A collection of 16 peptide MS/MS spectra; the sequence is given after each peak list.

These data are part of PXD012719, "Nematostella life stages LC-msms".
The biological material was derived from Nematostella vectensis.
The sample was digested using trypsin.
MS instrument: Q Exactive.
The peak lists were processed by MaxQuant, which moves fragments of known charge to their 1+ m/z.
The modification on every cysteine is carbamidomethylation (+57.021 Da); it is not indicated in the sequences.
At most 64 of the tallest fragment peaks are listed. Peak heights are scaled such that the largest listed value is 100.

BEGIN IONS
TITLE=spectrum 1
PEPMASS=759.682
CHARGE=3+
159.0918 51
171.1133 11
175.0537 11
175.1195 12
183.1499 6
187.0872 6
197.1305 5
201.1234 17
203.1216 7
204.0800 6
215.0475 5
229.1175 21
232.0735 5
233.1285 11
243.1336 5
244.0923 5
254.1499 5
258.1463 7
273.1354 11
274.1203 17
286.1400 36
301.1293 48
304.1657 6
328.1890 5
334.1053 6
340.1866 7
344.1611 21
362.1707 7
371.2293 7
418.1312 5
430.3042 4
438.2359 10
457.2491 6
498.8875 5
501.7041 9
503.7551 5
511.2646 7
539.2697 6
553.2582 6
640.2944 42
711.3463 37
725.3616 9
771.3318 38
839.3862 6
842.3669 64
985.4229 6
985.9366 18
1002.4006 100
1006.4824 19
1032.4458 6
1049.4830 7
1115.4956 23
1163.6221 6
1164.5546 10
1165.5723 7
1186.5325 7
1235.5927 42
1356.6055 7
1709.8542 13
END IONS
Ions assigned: 438.2359 [y3 +YQK], 553.2582 [y4 +D], 640.2944 [y5 +S], 771.3318 [y6 +M], 842.3669 [y7 +A], 1002.4006 [y8 +C], 501.7041 [y8++], 1115.4956 [y9 +I], 1356.6055 [y12 +AGL], 171.1133 [b2 +AV], 286.1400 [b3 +D], 1049.4830 [b10], 1032.4458 [b10-NH3], 258.1463 [a3], 201.1234 [DI-CO internal], 204.0800 [CA-CO internal], 229.1175 [DI internal], 232.0735 [CA internal], 274.1203 [IC internal], 328.1890 [VDI internal], 334.1053 [MSD internal]
Top hit: AVDIFNTCAGLICAMSDYQK
Chance of being right: 0.99
Mods: only the fixed ones; Chemical formula: C97H153N25O32S3; Calculated monoisotopic mass: 2276.0276 Da

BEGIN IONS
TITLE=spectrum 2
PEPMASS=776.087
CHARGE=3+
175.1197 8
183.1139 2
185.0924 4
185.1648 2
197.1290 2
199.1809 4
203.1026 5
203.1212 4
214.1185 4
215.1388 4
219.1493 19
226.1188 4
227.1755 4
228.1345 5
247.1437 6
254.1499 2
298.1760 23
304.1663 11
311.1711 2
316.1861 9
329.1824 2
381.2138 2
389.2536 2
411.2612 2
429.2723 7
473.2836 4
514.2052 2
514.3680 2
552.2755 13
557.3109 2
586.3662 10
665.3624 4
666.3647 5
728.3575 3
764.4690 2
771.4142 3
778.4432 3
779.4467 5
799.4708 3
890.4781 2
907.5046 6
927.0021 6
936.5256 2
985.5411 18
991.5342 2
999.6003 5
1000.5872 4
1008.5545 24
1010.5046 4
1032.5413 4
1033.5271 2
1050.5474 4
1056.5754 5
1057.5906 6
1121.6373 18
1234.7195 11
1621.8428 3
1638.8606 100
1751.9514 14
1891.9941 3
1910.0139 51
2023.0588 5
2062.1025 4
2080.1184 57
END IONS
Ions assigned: 175.1197 [y1 +R], 999.6003 [y8], 771.4142 [y13++], 1638.8606 [y14 +P], 1751.9514 [y15 +L], 927.0021 [y16++ +T], 1910.0139 [y17 +G], 2080.1184 [y19 +GL], 247.1437 [b2 +FV], 304.1663 [b3 +G], 1621.8428 [y14-NH3], 1891.9941 [y17-H2O], 2062.1025 [y19-H2O], 557.3109 [b6-H2O], 219.1493 [a2], 197.1290 [TL-H2O internal], 215.1388 [TL internal], 228.1345 [GLG internal], 329.1824 [GLGT internal]
Top hit: FVGLGTLPMQAPDLALEELRR
Chance of being right: 0.90
Mods: none; Chemical formula: C104H172N28O30S; Calculated monoisotopic mass: 2325.2515 Da

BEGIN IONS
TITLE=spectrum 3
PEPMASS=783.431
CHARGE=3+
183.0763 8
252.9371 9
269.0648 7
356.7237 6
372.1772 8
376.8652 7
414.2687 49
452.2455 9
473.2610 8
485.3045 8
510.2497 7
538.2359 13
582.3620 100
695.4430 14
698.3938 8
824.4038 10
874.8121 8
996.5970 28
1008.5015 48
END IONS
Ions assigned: 414.2687 [y4], 485.3045 [y5 +A], 582.3620 [y6 +P], 695.4430 [y7 +L], 996.5970 [y10 +GML], 538.2359 [b5]
Top hit: MSGYVPFGTITVVGMLLPAPGLK
Chance of being right: 0.90
Mods: none; Chemical formula: C110H178N24O28S2; Calculated monoisotopic mass: 2347.2684 Da

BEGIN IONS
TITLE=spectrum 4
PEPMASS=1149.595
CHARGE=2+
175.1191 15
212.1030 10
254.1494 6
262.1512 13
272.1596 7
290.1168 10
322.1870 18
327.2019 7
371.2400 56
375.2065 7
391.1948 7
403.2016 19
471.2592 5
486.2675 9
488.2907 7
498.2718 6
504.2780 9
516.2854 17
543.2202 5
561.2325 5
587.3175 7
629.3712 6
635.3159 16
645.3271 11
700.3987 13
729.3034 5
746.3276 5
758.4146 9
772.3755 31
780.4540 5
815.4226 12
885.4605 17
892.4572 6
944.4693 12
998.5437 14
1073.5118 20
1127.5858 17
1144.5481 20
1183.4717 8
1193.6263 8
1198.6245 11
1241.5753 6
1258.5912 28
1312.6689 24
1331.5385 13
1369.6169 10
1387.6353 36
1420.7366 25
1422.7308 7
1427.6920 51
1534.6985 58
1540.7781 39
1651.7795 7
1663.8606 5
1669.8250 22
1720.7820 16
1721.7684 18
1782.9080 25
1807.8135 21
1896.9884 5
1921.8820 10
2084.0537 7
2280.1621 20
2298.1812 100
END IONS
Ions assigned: 175.1191 [y1 +R], 262.1512 [y2 +S], 391.1948 [y3 +E], 504.2780 [y4 +L], 635.3159 [y5 +M], 772.3755 [y6 +H], 885.4605 [y7 +L], 998.5437 [y8 +L], 1127.5858 [y9 +E], 1198.6245 [y10 +A], 1312.6689 [y11 +N], 1427.6920 [y12 +D], 1540.7781 [y13 +I], 1669.8250 [y14 +E], 1782.9080 [y15 +L], 2084.0537 [y18 +GML], 272.1596 [b3 +ITG], 403.2016 [b4 +M], 516.2854 [b5 +L], 629.3712 [b6 +L], 758.4146 [b7 +E], 1663.8606 [b15], 486.2675 [y4-H2O], 254.1494 [b3-H2O], 498.2718 [b5-H2O], 375.2065 [a4], 488.2907 [a5], 2298.1812 [precursor], 290.1168 [TGM internal]
Top hit: ITGMLLEIDNAELLHMLESR
Chance of being right: 0.99
Mods: none; Chemical formula: C99H168N26O32S2; Calculated monoisotopic mass: 2297.1759 Da

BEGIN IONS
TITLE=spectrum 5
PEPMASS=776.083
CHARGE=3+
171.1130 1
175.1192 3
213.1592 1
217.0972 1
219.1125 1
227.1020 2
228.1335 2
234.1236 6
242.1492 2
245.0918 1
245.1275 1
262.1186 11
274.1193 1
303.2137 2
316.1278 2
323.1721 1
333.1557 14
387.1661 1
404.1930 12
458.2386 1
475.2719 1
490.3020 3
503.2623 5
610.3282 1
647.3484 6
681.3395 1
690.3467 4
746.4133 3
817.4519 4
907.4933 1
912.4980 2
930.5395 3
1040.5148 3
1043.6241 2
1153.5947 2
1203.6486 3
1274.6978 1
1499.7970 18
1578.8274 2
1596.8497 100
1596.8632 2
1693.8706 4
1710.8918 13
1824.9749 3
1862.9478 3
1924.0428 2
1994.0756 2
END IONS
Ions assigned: 175.1192 [y1 +R], 303.2137 [y2 +K], 647.3484 [y6], 746.4133 [y7 +V], 817.4519 [y8 +A], 930.5395 [y9 +L], 1043.6241 [y10 +I], 1203.6486 [y11 +C], 1274.6978 [y12 +A], 1499.7970 [y14 +PQ], 1596.8497 [y15 +P], 1710.8918 [y16 +N], 912.4980 [y17++ +I], 1994.0756 [y19 +AV], 262.1186 [b2 +NF], 333.1557 [b3 +A], 404.1930 [b4 +A], 503.2623 [b5 +V], 1578.8274 [y15-H2O], 1693.8706 [y16-NH3], 245.0918 [b2-NH3], 316.1278 [b3-NH3], 387.1661 [b4-NH3], 234.1236 [a2], 171.1130 [AV internal], 213.1592 [VI internal], 219.1125 [FA internal], 228.1335 [IN internal], 242.1492 [AAV internal], 323.1721 [PPQ internal]
Top hit: NFAAVINPPQACILAVGGTEKR
Chance of being right: 0.99
Mods: only the fixed ones; Chemical formula: C102H168N30O30S; Calculated monoisotopic mass: 2325.2263 Da

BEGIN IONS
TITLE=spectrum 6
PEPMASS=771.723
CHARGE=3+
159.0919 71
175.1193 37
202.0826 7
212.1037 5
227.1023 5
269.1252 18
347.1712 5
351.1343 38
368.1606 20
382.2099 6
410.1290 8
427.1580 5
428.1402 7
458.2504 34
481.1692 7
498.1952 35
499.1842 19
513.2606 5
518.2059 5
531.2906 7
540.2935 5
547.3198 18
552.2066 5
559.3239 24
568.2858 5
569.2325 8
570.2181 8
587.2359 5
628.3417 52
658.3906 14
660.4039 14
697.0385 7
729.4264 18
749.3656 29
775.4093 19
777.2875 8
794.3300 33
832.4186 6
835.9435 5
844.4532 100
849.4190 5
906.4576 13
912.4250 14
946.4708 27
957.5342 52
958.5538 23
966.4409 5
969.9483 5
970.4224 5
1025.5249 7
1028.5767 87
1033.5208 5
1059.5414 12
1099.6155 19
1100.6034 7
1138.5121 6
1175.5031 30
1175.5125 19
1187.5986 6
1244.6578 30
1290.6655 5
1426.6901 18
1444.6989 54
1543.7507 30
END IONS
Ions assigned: 175.1193 [y1 +R], 458.2504 [y3 +PW], 832.4186 [y6 +CTL], 946.4708 [y7 +N], 1059.5414 [y8 +L], 1187.5986 [y9 +Q], 912.4250 [b9], 1025.5249 [b10 +L], 513.2606 [b10++], 159.0919 [imm. W]
Top hit: THGFINAGNLTQLNCTLPWR
Chance of being right: 0.90
Mods: only the fixed ones; Chemical formula: C102H157N31O29S; Calculated monoisotopic mass: 2312.1484 Da

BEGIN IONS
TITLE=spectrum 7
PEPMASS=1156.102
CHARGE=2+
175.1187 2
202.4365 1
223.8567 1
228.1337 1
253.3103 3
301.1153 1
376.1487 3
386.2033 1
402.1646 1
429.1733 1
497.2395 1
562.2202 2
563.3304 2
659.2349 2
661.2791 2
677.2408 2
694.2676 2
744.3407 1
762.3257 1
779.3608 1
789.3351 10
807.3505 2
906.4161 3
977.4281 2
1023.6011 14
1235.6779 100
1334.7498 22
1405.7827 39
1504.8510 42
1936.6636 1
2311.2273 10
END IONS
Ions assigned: 175.1187 [y1 +R], 563.3304 [y5], 1023.6011 [y9], 1235.6779 [y11 +PD], 1334.7498 [y12 +V], 1405.7827 [y13 +A], 1504.8510 [y14 +V], 694.2676 [b6], 807.3505 [b7 +I], 906.4161 [b8 +V], 376.1487 [b3-H2O], 677.2408 [b6-NH3], 789.3351 [b7-H2O], 779.3608 [a7], 228.1337 [NI internal], 301.1153 [ADN internal], 402.1646 [TADN internal]
Top hit: EYTADNIVAVPDFISIGALFR
Chance of being right: 0.90
Mods: none; Chemical formula: C107H163N25O32; Calculated monoisotopic mass: 2310.1896 Da

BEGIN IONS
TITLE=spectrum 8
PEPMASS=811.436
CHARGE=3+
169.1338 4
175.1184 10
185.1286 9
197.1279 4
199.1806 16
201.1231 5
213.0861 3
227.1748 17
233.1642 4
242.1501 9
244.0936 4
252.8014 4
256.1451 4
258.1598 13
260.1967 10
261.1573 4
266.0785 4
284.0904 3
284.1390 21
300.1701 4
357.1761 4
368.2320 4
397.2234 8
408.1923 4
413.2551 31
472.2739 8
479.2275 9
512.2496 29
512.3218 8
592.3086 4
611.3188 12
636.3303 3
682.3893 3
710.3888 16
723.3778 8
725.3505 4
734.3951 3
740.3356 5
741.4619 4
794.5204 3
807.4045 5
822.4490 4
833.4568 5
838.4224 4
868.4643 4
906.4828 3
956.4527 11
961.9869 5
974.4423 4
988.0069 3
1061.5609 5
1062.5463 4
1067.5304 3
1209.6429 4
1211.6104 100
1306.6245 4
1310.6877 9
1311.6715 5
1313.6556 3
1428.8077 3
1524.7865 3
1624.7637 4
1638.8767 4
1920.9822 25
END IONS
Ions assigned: 260.1967 [y2 +LK], 472.2739 [y4 +PD], 723.3778 [y6 +HN], 822.4490 [y7 +V], 1211.6104 [y10 +PEY], 1310.6877 [y11 +V], 1524.7865 [y13 +DV], 1920.9822 [y16 +PWL], 227.1748 [b2 +LL], 413.2551 [b3 +W], 512.3218 [b4 +V], 199.1806 [a2], 169.1338 [VP-CO internal], 197.1279 [VP internal], 213.0861 [PD internal], 256.1451 [PW-CO internal], 284.1390 [PW internal], 300.1701 [LW internal], 397.2234 [PWL internal], 512.2496 [PWLD internal], 611.3188 [PWLDV internal], 710.3888 [PWLDVV internal], 740.3356 [PEYVHN internal]
Top hit: LLWVPWLDVVPEYVHNPDLK
Chance of being right: 0.99
Mods: none; Chemical formula: C119H174N26O29; Calculated monoisotopic mass: 2431.2940 Da

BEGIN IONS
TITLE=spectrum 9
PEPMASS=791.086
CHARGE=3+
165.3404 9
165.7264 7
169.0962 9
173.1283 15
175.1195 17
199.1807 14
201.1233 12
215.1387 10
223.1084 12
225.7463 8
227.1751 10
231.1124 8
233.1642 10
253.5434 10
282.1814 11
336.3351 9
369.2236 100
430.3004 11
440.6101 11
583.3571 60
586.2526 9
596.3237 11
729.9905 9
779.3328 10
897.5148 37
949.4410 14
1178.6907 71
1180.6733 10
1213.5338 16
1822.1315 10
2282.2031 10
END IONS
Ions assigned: 175.1195 [y1 +R], 369.2236 [y3 +PP], 583.3571 [y5 +TL], 897.5148 [y8 +SNL], 1178.6907 [y11 +PAI], 949.4410 [b8], 223.1084 [a2], 169.0962 [PA internal], 173.1283 [IS-CO internal], 201.1233 [IS internal], 215.1387 [LT internal], 282.1814 [LPA internal], 586.2526 [PDMLE internal]
Top hit: YSPDMLELMLPAISNLTLPPR
Chance of being right: 0.90
Mods: none; Chemical formula: C107H175N25O31S2; Calculated monoisotopic mass: 2370.2327 Da

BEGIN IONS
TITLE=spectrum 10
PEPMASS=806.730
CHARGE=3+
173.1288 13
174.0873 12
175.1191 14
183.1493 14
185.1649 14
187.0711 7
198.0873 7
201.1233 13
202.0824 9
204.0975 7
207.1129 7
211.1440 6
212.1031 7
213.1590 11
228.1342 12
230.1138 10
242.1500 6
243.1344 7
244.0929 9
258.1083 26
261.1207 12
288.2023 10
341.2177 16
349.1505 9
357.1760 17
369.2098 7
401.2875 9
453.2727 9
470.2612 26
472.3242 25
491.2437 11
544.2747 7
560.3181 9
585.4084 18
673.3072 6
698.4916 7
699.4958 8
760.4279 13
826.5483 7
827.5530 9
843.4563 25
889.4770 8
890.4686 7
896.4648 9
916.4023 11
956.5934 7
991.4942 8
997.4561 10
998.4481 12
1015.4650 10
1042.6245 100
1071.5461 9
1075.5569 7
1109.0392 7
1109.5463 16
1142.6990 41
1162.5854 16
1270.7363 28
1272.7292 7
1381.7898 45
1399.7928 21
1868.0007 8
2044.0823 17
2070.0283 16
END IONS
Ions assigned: 560.3181 [y4], 760.4279 [y6 +TV], 889.4770 [y7 +E], 1075.5569 [y8 +W], 1162.5854 [y9 +S], 2070.0283 [y17], 202.0824 [b2 +NS], 349.1505 [b3 +F], 174.0873 [a2]
Top hit: NSFSDVIEHNISWETVNWLK
Chance of being right: 0.90
Mods: none; Chemical formula: C110H160N28O34; Calculated monoisotopic mass: 2417.1652 Da

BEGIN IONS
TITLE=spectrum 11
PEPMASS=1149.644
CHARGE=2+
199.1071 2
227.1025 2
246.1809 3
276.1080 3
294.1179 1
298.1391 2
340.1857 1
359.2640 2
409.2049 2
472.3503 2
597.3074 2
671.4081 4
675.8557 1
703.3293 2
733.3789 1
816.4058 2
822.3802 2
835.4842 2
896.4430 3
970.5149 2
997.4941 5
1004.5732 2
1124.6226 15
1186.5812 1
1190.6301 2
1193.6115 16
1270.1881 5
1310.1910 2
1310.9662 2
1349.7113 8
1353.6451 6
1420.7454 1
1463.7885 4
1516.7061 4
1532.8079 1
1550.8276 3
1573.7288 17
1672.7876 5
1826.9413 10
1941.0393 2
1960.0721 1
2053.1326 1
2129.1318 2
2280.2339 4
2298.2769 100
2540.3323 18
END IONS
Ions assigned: 246.1809 [y2 +VK], 359.2640 [y3 +L], 472.3503 [y4 +L], 835.4842 [y7 +SFE], 597.3074 [b6], 1124.6226 [b11], 675.8557 [b13++ +PE], 1463.7885 [b14 +I], 1550.8276 [b15 +S], 1826.9413 [b17 +FE], 970.5149 [b18++ +L], 2053.1326 [b19 +L], 1532.8079 [b15-H2O], 2298.2769 [precursor]
Top hit: NATGPRPALFVPEISFELLVK
Chance of being right: 0.90
Mods: none; Chemical formula: C108H172N26O29; Calculated monoisotopic mass: 2297.2784 Da

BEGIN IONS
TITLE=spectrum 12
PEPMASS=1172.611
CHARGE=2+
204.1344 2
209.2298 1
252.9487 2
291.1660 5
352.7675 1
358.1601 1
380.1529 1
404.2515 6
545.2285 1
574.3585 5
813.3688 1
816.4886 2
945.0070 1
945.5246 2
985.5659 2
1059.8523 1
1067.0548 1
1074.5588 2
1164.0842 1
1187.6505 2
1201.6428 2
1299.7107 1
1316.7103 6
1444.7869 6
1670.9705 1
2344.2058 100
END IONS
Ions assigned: 204.1344 [y2 +GK], 291.1660 [y3 +S], 404.2515 [y4 +L], 574.3585 [y6 +GL], 816.4886 [y8 +LE], 945.5246 [y9 +E], 1074.5588 [y10 +E], 1187.6505 [y11 +I], 1316.7103 [y12 +E], 1444.7869 [y13 +K], 1670.9705 [y15 +LL], 545.2285 [b5], 1164.0842 [precursor-NH3++], 2344.2058 [precursor], 358.1601 [DEL internal]
Top hit: VNSEDELLKEIEELEGLLSGK
Chance of being right: 0.99
Mods: none; Chemical formula: C101H170N24O39; Calculated monoisotopic mass: 2343.2057 Da

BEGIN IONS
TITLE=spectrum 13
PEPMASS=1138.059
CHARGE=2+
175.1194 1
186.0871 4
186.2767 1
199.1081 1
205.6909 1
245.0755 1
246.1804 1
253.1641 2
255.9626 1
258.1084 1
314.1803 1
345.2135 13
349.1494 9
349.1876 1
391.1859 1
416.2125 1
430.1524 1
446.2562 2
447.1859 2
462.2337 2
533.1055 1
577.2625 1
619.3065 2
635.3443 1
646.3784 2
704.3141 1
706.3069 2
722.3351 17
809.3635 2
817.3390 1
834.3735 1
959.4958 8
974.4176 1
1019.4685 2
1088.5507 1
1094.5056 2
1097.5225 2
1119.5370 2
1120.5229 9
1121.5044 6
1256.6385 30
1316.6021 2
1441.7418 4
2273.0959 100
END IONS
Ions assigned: 345.2135 [y3 +PTK], 446.2562 [y4 +T], 646.3784 [y6 +VT], 959.4958 [y9 +PSE], 1088.5507 [y10 +E], 1256.6385 [y12 +PA], 1441.7418 [y14 +GK], 186.0871 [b2 +AN], 349.1494 [b3 +Y], 462.2337 [b4 +I], 577.2625 [b5 +D], 706.3069 [b6 +E], 834.3735 [b7 +Q], 1019.4685 [b9 +GK], 1316.6021 [b12 +PAE], 817.3390 [b7-NH3], 314.1803 [QGK internal]
Top hit: ANYIDEQGKPAEPSEVTTPTK
Chance of being right: 0.99
Mods: none; Chemical formula: C98H155N25O37; Calculated monoisotopic mass: 2274.1016 Da

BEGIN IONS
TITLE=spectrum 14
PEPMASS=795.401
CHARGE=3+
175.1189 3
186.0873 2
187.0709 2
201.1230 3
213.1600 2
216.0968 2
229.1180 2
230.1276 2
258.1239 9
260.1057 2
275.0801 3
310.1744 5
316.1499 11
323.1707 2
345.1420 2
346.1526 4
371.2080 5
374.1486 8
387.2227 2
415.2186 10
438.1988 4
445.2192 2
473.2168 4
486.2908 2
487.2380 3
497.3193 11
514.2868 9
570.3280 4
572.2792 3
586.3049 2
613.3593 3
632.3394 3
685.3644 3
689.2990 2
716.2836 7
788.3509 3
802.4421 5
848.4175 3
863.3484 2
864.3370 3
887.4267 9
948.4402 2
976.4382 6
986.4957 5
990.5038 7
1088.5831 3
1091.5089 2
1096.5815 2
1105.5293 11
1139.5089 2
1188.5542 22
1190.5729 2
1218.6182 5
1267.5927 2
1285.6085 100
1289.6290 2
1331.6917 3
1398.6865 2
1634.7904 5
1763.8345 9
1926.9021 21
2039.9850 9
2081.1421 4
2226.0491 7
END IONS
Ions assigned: 310.1744 [y2 +YK], 570.3280 [y4 +FL], 848.4175 [y6 +YD], 1091.5089 [y8 +QD], 1188.5542 [y9 +P], 1285.6085 [y10 +P], 1398.6865 [y11 +I], 316.1499 [b3 +SDI], 415.2186 [b4 +V], 514.2868 [b5 +V], 613.3593 [b6 +V], 887.4267 [b9 +CGG], 986.4957 [b10 +V], 473.2168 [y7-H2O++], 1267.5927 [y10-H2O], 387.2227 [a4], 486.2908 [a5], 201.1230 [DI-CO internal], 213.1600 [IV internal], 229.1180 [DI internal], 260.1057 [VC internal], 275.0801 [CGG internal], 323.1707 [PPQ internal], 374.1486 [VCGG internal], 438.1988 [PPQD internal], 716.2836 [PPQDYD internal]
Top hit: SDIVVVCGGVIPPQDYDFLYK
Chance of being right: 0.99
Mods: only the fixed ones; Chemical formula: C110H166N24O33S; Calculated monoisotopic mass: 2383.1770 Da

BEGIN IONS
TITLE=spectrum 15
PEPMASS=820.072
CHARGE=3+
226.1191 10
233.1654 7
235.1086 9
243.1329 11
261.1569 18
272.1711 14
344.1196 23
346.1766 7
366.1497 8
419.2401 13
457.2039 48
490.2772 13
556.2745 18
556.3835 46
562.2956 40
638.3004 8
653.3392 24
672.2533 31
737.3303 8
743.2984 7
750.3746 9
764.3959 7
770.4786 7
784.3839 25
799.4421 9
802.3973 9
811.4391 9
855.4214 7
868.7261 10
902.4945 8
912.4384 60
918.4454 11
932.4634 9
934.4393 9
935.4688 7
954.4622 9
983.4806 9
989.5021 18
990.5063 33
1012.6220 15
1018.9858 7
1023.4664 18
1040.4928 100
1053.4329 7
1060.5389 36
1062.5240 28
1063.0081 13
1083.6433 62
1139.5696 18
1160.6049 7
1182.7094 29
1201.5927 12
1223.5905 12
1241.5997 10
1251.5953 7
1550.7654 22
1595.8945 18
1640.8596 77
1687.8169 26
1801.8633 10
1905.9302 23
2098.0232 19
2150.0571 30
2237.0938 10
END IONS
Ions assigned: 272.1711 [y2 +PR], 419.2401 [y3 +F], 490.2772 [y4 +A], 653.3392 [y5 +Y], 784.3839 [y6 +M], 855.4214 [y7 +A], 912.4384 [y8 +G], 1040.4928 [y9 +Q], 1139.5696 [y10 +V], 261.1569 [b2 +FL], 1023.4664 [y9-NH3], 1223.5905 [y11-NH3], 799.4421 [b8-NH3], 233.1654 [a2], 366.1497 [AMY internal]
Top hit: FLNSLAGIQCNTVQGAMYAFPR
Chance of being right: 0.90
Mods: only the fixed ones; Chemical formula: C109H168N30O31S2; Calculated monoisotopic mass: 2457.1933 Da

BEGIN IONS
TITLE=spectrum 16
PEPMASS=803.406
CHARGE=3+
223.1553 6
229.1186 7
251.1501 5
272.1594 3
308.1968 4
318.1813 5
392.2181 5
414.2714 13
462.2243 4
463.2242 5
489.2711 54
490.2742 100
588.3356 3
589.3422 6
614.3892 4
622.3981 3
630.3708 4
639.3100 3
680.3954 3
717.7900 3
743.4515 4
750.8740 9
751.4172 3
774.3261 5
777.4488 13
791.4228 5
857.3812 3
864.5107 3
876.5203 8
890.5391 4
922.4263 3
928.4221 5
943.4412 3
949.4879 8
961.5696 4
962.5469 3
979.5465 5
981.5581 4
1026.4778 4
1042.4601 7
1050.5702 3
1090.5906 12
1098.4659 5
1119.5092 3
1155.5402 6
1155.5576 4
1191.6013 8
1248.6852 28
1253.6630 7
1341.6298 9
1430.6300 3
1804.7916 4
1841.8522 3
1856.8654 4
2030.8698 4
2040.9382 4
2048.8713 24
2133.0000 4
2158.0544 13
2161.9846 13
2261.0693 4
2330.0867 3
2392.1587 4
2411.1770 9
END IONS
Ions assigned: 630.3708 [y5], 743.4515 [y6 +L], 1090.5906 [y9 +EAF], 1253.6630 [y10 +Y], 2158.0544 [y18], 251.1501 [b2 +HI], 857.3812 [b7], 928.4221 [b8 +A], 1042.4601 [b9 +N], 1155.5402 [b10 +L], 1430.6300 [b12-NH3], 223.1553 [a2]
Top hit: HINSFEEANLYEAFLNNVRK
Chance of being right: 0.90
Mods: none; Chemical formula: C108H162N30O33; Calculated monoisotopic mass: 2407.1921 Da